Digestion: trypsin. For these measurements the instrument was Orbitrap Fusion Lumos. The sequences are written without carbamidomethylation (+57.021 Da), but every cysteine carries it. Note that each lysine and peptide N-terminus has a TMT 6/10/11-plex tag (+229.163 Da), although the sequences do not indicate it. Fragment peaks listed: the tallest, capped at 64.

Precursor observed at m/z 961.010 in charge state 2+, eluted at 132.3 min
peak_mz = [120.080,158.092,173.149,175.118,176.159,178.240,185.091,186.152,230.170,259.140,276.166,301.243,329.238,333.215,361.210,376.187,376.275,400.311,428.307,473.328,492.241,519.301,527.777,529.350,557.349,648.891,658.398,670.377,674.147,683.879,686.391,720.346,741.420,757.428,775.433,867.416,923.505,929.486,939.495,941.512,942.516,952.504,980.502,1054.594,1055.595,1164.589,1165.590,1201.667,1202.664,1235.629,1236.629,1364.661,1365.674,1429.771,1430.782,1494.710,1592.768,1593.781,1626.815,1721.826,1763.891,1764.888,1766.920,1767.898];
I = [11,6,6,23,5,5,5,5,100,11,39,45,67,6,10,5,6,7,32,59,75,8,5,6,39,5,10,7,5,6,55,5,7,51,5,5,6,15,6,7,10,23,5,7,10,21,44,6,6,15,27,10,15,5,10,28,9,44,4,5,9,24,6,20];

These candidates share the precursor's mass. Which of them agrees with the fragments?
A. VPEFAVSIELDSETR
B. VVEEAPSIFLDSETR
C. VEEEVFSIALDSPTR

The answer is B, VVEEAPSIFLDSETR. b and y ions with a match: 8 for A, 19 for B and 4 for C.

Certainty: 99%
Assigned peaks: 175.118 = y1 +R, 276.166 = y2 +T, 492.241 = y4 +SE, 720.346 = y6 +LD, 867.416 = y7 +F, 980.502 = y8 +I, 1164.589 = y10 +PS, 1235.629 = y11 +A, 1364.661 = y12 +E, 1592.768 = y14 +VE, 329.238 = b1 +V, 428.307 = b2 +V, 557.349 = b3 +E, 686.391 = b4 +E, 757.428 = b5 +A, 941.512 = b7 +PS, 1054.594 = b8 +I, 1201.667 = b9 +F, 1429.771 = b11 +LD, 158.092 = y1-NH3, 259.140 = y2-NH3, 923.505 = b7-H2O, 301.243 = a1, 400.311 = a2, 529.350 = a3, 658.398 = a4, 952.504 = prec-NH3++, 185.091 = internal PS, 376.187 = internal FLD, 120.080 = immonium F, 230.170 = tag ion, 1202.664 = b9 isotope, 1365.674 = y12 isotope